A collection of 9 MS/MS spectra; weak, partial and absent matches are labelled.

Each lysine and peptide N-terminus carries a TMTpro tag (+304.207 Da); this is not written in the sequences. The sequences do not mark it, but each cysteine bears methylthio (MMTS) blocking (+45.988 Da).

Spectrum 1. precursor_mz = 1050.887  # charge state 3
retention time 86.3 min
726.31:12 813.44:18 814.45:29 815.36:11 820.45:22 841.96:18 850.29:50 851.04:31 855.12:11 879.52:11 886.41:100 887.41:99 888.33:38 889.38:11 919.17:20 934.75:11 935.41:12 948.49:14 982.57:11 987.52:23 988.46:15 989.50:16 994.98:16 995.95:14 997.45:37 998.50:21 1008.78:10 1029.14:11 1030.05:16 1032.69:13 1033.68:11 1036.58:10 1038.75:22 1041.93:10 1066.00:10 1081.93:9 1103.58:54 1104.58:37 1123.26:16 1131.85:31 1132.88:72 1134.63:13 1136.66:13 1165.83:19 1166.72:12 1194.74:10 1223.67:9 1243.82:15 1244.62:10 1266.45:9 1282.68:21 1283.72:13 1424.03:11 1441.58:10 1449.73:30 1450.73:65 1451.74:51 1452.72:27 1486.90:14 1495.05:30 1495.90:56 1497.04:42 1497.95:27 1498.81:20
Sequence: SSIINSLKQEQMCNVGVSMGLTR selected as M+1 0.35
Interpreted peaks: b8(2+) (726.31) | y8 (820.45) | y15(2+) (850.29) | b10(2+) (855.12) | b11(2+) or y9 (919.17) | y16(2+) (1066.00) | b15(2+) or y18(2+) (1165.83) | b17(2+) (1243.82) | y13 (1441.58)

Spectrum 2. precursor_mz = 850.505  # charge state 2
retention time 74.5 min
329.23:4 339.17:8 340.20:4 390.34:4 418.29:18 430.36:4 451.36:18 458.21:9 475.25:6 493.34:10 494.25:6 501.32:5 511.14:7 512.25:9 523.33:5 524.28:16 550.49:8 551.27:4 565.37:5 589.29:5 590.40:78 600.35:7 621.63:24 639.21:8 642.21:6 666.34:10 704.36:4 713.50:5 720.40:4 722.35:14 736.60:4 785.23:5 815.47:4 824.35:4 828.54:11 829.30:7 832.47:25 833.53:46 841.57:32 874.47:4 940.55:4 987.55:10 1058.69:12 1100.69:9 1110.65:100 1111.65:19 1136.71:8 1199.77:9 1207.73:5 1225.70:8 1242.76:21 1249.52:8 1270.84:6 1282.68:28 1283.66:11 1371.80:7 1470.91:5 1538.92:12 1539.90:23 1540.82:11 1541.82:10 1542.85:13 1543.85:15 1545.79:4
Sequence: LGN[Deamidated]GINIIVATPGR 0.98
PTMs: deamidation on N3; Theoretical neutral mass: 1698.9953 Da; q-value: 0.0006; Residues the ladder does not order: G4-I5, P12-R14
Interpreted peaks: y3 (329.23) | a1 (390.34) | b1 (418.29) | y4 (430.36) | b2 (475.25) | y5 (501.32) | b3 (590.40) | y6 (600.35) | y7 (713.50) | parent-18(2+) (841.57) | b6 (874.47) | y9 (940.55) | b7 (987.55) | b8 (1100.69) | y11 (1110.65) | y11 M+1 (1111.65) | b9 (1199.77) | y12-18 (1207.73) | y12 (1225.70) | a10 (1242.76) | b10 (1270.84) | y13 (1282.68) | y13 M+1 (1283.66) | b11 (1371.80)

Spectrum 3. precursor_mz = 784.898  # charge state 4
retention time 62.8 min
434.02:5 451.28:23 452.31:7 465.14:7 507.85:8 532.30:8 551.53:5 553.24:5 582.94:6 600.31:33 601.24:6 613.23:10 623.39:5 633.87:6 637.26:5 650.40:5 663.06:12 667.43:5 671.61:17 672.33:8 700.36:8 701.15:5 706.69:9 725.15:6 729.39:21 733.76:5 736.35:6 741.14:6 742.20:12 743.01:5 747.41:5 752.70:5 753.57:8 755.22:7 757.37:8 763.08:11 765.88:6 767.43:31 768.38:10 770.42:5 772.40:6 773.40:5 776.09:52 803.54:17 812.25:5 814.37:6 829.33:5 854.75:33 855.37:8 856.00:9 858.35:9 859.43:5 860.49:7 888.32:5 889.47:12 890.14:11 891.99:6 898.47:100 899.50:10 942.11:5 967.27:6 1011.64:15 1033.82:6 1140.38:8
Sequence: KAEDIENDALSPEEQEECK selected as M+1 0.60; or KAEDIEN[Deamidated]DALSPEEQEECK 0.25
Interpreted peaks under the best match: y1 (451.28) | y1 M+1 (452.31) | y2 (600.31) | y2 M+1 (601.24) | y8(2+) (671.61) | y3 (729.39) | b10(2+) (854.75) | y4 (858.35) | y4 M+1 (859.43) | b11-17(2+) or b11-18(2+) (889.47) | b11(2+) (898.47)

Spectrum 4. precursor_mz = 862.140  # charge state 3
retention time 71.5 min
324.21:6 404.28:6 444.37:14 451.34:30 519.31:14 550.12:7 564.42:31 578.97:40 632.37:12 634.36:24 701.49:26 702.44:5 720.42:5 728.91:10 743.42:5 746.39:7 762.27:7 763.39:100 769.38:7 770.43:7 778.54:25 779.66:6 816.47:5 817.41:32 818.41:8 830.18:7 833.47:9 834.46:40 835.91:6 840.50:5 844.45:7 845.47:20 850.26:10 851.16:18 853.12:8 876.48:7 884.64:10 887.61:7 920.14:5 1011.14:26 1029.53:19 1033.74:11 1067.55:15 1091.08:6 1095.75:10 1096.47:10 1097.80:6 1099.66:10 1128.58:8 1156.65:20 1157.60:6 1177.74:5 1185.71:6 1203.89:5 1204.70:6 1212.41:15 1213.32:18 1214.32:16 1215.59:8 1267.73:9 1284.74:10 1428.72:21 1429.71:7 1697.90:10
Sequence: not identified

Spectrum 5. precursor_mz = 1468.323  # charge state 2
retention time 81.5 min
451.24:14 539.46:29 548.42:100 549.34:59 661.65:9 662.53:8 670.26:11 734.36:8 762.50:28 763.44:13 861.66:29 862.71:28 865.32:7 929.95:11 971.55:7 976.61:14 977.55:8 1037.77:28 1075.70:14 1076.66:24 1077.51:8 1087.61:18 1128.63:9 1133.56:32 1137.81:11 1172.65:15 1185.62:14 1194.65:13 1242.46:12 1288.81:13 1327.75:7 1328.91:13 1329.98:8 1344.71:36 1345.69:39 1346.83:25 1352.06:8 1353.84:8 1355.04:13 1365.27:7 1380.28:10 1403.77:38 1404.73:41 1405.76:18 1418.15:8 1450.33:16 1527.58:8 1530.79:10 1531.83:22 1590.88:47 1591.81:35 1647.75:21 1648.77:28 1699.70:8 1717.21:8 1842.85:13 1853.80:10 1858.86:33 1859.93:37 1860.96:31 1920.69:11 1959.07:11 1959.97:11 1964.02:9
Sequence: FSMPGFKGEGPDVDVTLPK selected as M+2 0.99
PTMs: only the fixed ones; Theoretical neutral mass: 2932.6190 Da; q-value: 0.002; Residues the ladder does not order: F1-S2, P4-F6, G8-E9, G10-D12
Interpreted peaks: y1 (451.24) | b2 (539.46) | y2 (548.42) | y3 (661.65) | b3 (670.26) | y4 (762.50) | y4 M+1 (763.44) | y5 (861.66) | b12(2+) (929.95) | b6 (971.55) | y6 (976.61) | y6 M+1 (977.55) | y7 (1075.70) | y8-18 (1172.65) | y10-17 (1327.75) | y10 (1344.71) | b7 (1403.77) | b7 M+1 (1404.73) | y12 (1530.79) | b12 (1858.86) | b12 M+1 (1859.93)

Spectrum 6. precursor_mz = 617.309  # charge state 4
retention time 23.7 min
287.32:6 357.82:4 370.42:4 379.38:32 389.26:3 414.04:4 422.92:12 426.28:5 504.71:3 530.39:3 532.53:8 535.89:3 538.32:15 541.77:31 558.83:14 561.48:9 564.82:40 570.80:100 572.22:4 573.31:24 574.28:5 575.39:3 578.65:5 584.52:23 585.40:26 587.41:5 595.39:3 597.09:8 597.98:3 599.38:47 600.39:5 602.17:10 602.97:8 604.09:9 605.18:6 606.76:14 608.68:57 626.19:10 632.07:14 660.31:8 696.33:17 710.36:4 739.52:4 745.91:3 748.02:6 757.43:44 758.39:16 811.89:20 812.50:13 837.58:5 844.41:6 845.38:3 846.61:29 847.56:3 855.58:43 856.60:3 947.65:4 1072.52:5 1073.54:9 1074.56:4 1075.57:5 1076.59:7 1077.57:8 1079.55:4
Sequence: QSLGHGQHGSGSGQSPSPSR[Deamidated]GR 0.80; or QSLGHGQHGSGSGQSPSPSRGR[Deamidated] 0.05
Interpreted peaks under the best match: y7(2+) (379.38) | y3 (389.26) | y8(2+) (422.92) | b14(3+) (541.77) | y11(2+) (558.83) | b15(3+) (570.80) | y5 (573.31) | y5 M+1 (574.28) | b9(2+) (604.09) | b17(3+) (632.07) | y6 (660.31) | b13(2+) (748.02) | y7 (757.43) | y7 M+1 (758.39) | y8 (844.41) | y8 M+1 (845.38) | b15-18(2+) (846.61) | b15(2+) (855.58) | b17(2+) (947.65)

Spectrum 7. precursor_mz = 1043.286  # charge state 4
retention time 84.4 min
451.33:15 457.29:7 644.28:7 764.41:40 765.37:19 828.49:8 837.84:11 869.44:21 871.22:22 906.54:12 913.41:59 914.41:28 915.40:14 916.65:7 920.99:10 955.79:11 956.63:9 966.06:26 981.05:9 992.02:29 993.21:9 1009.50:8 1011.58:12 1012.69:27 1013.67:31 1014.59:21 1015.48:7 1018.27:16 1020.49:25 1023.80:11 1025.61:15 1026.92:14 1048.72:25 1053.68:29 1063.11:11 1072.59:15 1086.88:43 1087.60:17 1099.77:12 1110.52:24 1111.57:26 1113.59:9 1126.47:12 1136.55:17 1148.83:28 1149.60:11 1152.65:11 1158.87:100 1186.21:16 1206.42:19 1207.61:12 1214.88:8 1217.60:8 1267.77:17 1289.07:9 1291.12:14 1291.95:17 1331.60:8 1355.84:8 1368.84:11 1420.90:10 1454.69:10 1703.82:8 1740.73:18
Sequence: EPLYVGVDDDKANATVDGLEQGYVVCPSEK selected as M+1 0.30; or EPLYVGVDDDKAN[Deamidated]ATVDGLEQGYVVCPSEK 0.30
Interpreted peaks under the best match: y1 (451.33) | y5(2+) (457.29) | b3 (644.28) | y4 (764.41) | y4 M+1 (765.37) | b5 (906.54) | y5 (913.41) | y5 M+1 (914.41) | y6 (1012.69) | b14(2+) (1048.72) | y7 (1111.57) | b16(2+) (1148.83) | b17(2+) (1206.42) | b19(2+) (1291.12) | y9 (1331.60) | b20(2+) (1355.84) | b26(2+) (1703.82)

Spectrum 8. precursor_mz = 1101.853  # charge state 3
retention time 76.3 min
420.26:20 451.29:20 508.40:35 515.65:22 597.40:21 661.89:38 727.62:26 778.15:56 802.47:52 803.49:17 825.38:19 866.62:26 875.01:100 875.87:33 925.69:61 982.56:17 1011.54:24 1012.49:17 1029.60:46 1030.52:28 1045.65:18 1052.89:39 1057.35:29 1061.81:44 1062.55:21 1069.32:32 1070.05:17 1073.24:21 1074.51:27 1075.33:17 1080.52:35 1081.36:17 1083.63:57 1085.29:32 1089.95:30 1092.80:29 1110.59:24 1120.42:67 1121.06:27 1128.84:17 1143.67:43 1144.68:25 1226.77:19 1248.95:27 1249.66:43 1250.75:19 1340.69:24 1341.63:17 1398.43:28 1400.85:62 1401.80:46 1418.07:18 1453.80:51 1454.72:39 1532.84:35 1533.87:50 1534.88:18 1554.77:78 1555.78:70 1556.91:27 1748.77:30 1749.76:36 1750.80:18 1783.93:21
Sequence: EVYEGEVTELTPCETENPM[Oxidation]GGYGK selected as M+1 0.80; or EVYEGEVTELTPCETENP[Oxidation]MGGYGK selected as M+1 0.10
Interpreted peaks under the best match: y1 (451.29) | y2 (508.40) | b10(2+) (727.62) | b11(2+) (778.15) | b4 (825.38) | y13(2+) (875.01) | y14(2+) (925.69) | b6 (1011.54) | b6 M+1 (1012.49) | y7 (1029.60) | y7 M+1 (1030.52) | b16(2+) (1080.52) | b7 (1110.59) | b17-18(2+) (1128.84) | y8 (1143.67) | y8 M+1 (1144.68) | b9 (1340.69) | b9 M+1 (1341.63) | b22(2+) (1398.43) | b10 (1453.80) | b10 M+1 (1454.72) | b11 (1554.77) | b11 M+1 (1555.78) | y13 (1748.77) | y13 M+1 (1749.76)

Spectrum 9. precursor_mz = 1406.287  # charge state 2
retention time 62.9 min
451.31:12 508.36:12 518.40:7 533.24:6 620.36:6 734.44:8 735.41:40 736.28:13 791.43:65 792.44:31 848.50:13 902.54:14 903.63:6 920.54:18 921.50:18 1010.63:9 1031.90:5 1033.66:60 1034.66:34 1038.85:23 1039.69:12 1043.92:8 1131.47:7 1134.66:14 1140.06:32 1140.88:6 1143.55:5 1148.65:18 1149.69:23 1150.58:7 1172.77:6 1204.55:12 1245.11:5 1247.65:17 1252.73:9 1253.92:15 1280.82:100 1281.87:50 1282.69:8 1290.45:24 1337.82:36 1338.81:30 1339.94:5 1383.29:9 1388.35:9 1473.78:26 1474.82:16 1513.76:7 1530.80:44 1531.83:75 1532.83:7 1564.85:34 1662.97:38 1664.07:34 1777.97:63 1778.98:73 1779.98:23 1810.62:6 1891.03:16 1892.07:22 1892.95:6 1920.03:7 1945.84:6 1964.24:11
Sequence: VESDLKGPEVDIEGPEGK selected as M+1 0.99
PTMs: only the fixed ones; Theoretical neutral mass: 2809.5531 Da; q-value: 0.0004; Residues the ladder does not order: S3-D4, P8-E9, P15-E16
Interpreted peaks: y1 (451.31) | y2 (508.36) | b2 (533.24) | y4 (734.44) | b4 (735.41) | b4 M+1 (736.28) | y5 (791.43) | y5 M+1 (792.44) | b5 (848.50) | y6-18 (902.54) | y6-18 M+1 (903.63) | y6 (920.54) | b13(2+) (1010.63) | y7 (1033.66) | y7 M+1 (1034.66) | y14(2+) (1038.85) | y16(2+) (1140.06) | y8 (1148.65) | y17(2+) (1204.55) | y9 (1247.65) | a6 (1252.73) | b6 (1280.82) | b6 M+1 (1281.87) | b7 (1337.82) | b7 M+1 (1338.81) | y11 (1473.78) | y11 M+1 (1474.82) | y12-17 (1513.76) | y12 (1530.80) | b10 (1662.97) | b10 M+1 (1664.07) | b11 (1777.97) | b11 M+1 (1778.98) | b12 (1891.03) | b12 M+1 (1892.07)

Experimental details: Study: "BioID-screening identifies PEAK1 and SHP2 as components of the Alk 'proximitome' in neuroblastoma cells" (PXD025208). Sample origin: Homo sapiens. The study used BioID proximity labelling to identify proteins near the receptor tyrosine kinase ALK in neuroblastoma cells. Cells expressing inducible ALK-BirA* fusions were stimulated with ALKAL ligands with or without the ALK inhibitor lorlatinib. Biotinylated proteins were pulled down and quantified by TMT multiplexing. Sample details: strain: neuroblastoma cell line expressing inducible ALK-BirA*; material: cells; extract: streptavidin pull-down of biotinylated proteins. Digestion of the proteins employed trypsin. Fragmentation was carried out by CID, with Orbitrap Fusion Lumos as the instrument. MS2 resolution: low (0.5 m/z tolerance).